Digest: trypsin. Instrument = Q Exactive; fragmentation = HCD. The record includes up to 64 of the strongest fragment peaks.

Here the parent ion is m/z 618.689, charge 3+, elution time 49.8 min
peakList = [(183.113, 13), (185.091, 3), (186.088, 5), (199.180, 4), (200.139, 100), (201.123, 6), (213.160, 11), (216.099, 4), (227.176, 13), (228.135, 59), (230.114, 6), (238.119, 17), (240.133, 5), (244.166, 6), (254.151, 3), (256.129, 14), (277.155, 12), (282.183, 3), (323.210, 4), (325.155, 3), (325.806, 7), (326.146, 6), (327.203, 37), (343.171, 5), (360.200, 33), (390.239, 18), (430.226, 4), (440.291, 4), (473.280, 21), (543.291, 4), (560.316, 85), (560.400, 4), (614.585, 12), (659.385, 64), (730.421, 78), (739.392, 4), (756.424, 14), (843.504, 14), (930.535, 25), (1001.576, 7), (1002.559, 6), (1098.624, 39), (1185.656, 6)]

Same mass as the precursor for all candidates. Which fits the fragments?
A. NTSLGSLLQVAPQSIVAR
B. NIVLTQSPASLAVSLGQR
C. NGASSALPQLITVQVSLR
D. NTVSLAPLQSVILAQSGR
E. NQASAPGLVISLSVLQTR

Answer: B

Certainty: near certain, 99%
Peak annotations: y3 at 360.20, y4 at 473.28, y5 at 560.32, y6 at 659.39, y7 at 730.42, y8 at 843.50, y9 at 930.54, y10 at 1001.58, y11 at 1098.62, y12 at 1185.66, b2 at 228.14, b3 at 327.20, b4 at 440.29, b7 at 756.42, y3-17 at 343.17, y5-17 at 543.29, b7-17 at 739.39, a2 at 200.14, int. SL-18 at 183.11, int. SP at 185.09, int. GQ at 186.09, int. SL at 201.12, int. IV at 213.16, int. QS at 216.10, int. TQ at 230.11, int. SPA-18 at 238.12, int. SPA at 256.13, int. LTQS at 430.23